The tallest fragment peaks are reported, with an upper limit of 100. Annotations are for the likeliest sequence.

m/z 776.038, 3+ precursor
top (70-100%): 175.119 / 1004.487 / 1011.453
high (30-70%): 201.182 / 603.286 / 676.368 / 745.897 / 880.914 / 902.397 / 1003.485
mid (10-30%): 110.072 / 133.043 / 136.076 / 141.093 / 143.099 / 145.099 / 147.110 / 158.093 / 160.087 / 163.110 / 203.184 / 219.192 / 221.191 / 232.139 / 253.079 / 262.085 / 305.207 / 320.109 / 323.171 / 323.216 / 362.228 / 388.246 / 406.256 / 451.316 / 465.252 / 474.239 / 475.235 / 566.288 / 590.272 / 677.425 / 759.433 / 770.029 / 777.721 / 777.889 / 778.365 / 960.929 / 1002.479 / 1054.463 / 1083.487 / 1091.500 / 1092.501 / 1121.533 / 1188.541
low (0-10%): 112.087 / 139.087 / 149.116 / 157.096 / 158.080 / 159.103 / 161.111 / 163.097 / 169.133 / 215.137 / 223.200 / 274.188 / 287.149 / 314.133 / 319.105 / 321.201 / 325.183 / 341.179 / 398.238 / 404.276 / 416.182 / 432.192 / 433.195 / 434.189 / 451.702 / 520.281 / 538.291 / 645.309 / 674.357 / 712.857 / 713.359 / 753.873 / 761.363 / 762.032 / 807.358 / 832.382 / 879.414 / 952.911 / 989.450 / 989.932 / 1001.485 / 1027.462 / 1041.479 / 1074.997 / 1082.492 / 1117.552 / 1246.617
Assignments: 175.12 y1; 274.19 y2; 645.31 y6; 902.40 y8; 451.70 y8^2; 603.29 y10^2; 832.38 y14^2; 880.91 y15^2; 960.93 y16^2; 406.26 b1; 566.29 b2; 778.37 b4; 879.41 b5; 1121.53 b7; 712.86 b9^2; 158.09 y1-NH3; 1041.48 y9-NH3; 1188.54 y10-NH3; 538.29 a2; 770.03 prec-H2O^3; 314.13 internal-PDT; 112.09 immonium R-NH3; 133.04 immonium C(cam); 713.36 b9^2 M+1
Proposed sequence: [+304.2054]-TC[+57.0215]PDTLEFRPC[+57.0215]GPGC[+57.0215]VR
Match confidence: 99%
Mods: an iTRAQ 8-plex tag on the N-terminus, carbamidomethylation on C2, carbamidomethylation on C11 and carbamidomethylation on C15; Calculated mass: 2325.0971 Da; Cleavages seen: 10 of 16; Protein match: Putative hemocytin (C7M84_019118, A0A3R7P7D5); Organism: Penaeus vannamei; Order not shown by the fragments: L6-E7, F8-R9, P10-C11, G12-C15

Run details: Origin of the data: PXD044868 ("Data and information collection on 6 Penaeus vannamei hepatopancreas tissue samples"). Derived from Penaeus vannamei. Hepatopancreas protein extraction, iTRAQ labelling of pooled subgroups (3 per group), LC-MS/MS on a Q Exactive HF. Sample details: material: hepatopancreas; treatment: white spot syndrome virus infection; time: 12 h post infection. The proteins had been digested by trypsin. The peptides were measured on Q Exactive HF.